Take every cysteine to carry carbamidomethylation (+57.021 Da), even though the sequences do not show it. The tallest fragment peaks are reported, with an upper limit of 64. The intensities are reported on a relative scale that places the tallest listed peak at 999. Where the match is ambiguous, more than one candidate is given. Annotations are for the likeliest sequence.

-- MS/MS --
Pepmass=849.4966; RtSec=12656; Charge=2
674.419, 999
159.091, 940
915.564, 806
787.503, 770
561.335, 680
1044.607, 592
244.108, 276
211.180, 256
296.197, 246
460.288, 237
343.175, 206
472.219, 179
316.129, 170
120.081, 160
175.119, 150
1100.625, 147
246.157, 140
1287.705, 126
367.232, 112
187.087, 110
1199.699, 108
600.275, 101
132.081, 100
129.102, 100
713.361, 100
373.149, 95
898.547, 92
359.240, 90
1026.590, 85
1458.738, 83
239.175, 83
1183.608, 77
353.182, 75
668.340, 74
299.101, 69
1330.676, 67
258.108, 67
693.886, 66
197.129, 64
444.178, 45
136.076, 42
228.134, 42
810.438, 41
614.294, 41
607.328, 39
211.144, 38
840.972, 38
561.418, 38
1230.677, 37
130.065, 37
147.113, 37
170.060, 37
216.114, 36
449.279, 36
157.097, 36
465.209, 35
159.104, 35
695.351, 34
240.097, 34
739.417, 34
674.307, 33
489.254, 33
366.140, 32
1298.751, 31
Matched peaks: 129.102 = internal VG-CO, 157.097 = internal VG, 159.091 = immonium W, 175.119 = y1, 216.114 = internal GW-CO, 240.097 = internal EQ-H2O, 244.108 = internal GW, 246.157 = y2, 258.108 = internal EQ, 316.129 = internal WE, 343.175 = internal VGW, 359.240 = y3, 373.149 = internal GWE, 449.279 = y8-H2O(2+), 460.288 = y4, 472.219 = internal VGWE, 561.335 = y5, 607.328 = y10-NH3(2+), 674.419 = y6, 693.886 = y12(2+), 787.503 = y7, 840.972 = p-NH3(2+), 915.564 = y8, 1026.590 = y9-H2O, 1044.607 = y9, 1230.677 = y10, 1287.705 = y11
Peptide candidates:
  (+42.01)-IRVGWEQLLTTIAR | 90%
Chemical formula: C77H128N22O21; Monoisotopic mass: 1696.9624 Da; Share of listed intensity explained: 72%; Bond coverage: 12 of 13; Residues the ladder does not order: I1-R2

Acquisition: The sample derives from Homo sapiens. Experimental condition: material: colon mucosa biopsy; clinical group: rheumatoid arthritis, gastrointestinal healthy; method: label-free LC-MS/MS, Q Exactive Plus, positive DDA. These are HCD spectra.